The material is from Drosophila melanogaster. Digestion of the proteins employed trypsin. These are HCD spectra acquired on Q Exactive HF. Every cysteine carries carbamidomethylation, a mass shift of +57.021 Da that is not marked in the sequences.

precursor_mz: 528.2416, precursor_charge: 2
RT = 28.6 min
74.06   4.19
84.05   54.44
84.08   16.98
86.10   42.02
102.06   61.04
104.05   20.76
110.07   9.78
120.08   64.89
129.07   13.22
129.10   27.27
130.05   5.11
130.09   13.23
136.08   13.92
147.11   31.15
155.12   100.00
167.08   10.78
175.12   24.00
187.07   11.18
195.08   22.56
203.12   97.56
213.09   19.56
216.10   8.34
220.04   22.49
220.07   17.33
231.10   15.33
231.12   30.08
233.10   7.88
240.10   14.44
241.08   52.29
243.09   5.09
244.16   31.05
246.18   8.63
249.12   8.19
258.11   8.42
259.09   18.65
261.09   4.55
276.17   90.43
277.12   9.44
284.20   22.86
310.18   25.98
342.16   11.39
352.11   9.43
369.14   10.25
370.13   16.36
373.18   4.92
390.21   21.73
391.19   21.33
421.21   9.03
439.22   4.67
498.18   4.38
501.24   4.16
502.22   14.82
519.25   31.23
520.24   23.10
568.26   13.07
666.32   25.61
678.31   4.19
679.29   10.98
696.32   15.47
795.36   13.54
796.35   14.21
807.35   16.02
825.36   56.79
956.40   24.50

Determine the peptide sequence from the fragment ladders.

Since the precursor at m/z 528.2416 has charge 2+, its neutral mass is 1054.469 Da.

y series read C-terminus first; origin at water plus a proton (19.018):
y1 147.11: +128.09 = K
y2 310.18: +163.07 = Y
y3 439.22: +129.04 = E
y4 568.26: +129.04 = E
y5 696.32: +128.06 = Q
y6 825.36: +129.04 = E
y7 956.40: +131.04 = M
MH+ minus the last y ion: 99.08 = V

VMEQEEYK, calculated mass 1054.464 Da, is the peptide that was matched.

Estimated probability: 0.99
Peaks accounted for: 147.11 = y1, 310.18 = y2, 439.22 = y3, 568.26 = y4, 696.32 = y5, 825.36 = y6, 956.40 = y7, 231.12 = b2, 129.10 = y1-H2O, 130.09 = y1-NH3, 421.21 = y3-H2O, 678.31 = y5-H2O, 679.29 = y5-NH3, 807.35 = y6-H2O, 203.12 = a2, 84.05 = imm(E-H2O), 84.08 = imm(K-NH3), 102.06 = imm(E), 104.05 = imm(M), 136.08 = imm(Y)